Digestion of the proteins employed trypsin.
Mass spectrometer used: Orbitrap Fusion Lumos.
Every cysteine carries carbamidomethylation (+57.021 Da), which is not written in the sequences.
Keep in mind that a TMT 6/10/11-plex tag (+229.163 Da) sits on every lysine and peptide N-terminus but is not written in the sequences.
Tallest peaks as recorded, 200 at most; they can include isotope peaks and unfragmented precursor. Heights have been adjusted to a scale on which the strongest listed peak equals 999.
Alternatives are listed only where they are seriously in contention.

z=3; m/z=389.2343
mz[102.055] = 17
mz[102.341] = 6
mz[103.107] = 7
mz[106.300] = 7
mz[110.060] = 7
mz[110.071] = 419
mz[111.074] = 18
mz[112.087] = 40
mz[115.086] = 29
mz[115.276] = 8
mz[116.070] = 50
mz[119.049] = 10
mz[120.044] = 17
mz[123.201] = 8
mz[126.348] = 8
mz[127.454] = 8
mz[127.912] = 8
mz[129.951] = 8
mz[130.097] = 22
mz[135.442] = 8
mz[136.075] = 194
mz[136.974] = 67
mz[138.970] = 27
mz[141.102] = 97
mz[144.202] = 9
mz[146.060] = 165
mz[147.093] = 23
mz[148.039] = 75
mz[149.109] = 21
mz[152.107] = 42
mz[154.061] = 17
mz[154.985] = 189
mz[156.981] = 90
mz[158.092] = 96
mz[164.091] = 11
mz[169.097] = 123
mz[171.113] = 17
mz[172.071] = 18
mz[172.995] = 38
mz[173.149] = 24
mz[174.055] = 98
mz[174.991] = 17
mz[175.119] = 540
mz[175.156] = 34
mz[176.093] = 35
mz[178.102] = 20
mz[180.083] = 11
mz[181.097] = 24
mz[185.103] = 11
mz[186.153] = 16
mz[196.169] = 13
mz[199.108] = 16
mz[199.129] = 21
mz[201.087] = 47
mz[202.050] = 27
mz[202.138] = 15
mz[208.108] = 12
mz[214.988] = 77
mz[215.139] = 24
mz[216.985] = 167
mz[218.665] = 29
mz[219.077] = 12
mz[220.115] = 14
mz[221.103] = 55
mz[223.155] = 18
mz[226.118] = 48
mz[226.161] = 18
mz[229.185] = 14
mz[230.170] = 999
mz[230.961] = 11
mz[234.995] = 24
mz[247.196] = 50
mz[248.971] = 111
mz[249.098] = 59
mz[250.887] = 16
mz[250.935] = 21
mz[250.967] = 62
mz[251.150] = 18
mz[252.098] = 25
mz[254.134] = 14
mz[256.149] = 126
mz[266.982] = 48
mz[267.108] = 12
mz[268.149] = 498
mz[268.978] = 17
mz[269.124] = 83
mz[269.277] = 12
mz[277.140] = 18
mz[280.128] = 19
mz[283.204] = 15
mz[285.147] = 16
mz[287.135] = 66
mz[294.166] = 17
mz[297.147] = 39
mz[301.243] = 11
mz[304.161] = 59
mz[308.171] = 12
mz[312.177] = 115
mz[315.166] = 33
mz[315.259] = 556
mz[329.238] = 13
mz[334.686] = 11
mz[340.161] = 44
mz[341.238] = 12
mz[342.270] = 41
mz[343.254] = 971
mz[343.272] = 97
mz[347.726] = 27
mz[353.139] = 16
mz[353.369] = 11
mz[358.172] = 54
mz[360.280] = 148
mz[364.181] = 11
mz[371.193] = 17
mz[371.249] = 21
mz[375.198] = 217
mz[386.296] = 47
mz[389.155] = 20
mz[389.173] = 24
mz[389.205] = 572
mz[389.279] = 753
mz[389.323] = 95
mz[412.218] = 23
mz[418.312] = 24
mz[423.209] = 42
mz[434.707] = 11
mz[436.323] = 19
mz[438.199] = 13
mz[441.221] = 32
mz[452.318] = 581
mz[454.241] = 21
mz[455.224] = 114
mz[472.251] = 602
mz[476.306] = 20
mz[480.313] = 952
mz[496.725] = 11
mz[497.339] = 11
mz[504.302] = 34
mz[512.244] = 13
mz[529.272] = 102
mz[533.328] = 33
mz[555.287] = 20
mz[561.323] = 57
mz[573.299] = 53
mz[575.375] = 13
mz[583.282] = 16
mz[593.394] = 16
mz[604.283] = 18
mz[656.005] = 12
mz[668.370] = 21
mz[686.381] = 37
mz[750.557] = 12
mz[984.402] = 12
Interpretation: IHLTPAER [very strong]
PTMs: only the fixed ones
Molecular formula: C49[13C]4H89N14[15N]O14
Explained intensity: 54%
Backbone bonds with an ion: 7 of 7
Precursor neutral mass: 1164.681 Da
Order taken from the database: none
Identified fragments: 102.055 [immonium E], 110.071 [immonium H], 111.074 [immonium H isotope], 112.087 [immonium R-NH3], 141.102 [int PA-CO], 158.092 [y1-NH3], 169.097 [int PA], 171.113 [int TP-CO], 175.119 [y1], 181.097 [int TP-H2O], 199.108 [int TP], 201.087 [int AE], 215.139 [int LT], 223.155 [int HL-CO], 230.170 [intact tag], 251.150 [int HL], 287.135 [y2-NH3], 304.161 [y2], 315.259 [a1], 334.686 [y6-H2O++], 343.254 [b1], 347.726 [b4++], 358.172 [y3-NH3], 375.198 [y3], 452.318 [a2], 454.241 [y4-H2O], 455.224 [y4-NH3], 472.251 [y4], 480.313 [b2], 555.287 [y5-H2O], 573.299 [y5], 593.394 [b3], 668.370 [y6-H2O], 686.381 [y6]